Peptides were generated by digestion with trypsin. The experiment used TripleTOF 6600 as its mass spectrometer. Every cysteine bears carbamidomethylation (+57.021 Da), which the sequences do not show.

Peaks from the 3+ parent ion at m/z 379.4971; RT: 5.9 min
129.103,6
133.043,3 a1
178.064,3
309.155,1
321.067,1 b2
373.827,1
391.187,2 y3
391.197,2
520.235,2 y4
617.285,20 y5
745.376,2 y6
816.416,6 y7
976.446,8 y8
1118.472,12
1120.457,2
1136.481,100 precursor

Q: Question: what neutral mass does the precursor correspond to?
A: First m/z − 1.00728, then × 3: 1135.469 Da.

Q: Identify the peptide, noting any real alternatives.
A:
* CCAKPESER - very strong

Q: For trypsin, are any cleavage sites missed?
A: No, none.

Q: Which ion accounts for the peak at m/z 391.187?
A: m/z 391.187 = y3; the last 3 residues (SER), charge 1+.

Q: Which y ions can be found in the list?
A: y3, y4, y5, y6, y7 and y8.

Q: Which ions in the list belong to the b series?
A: b2.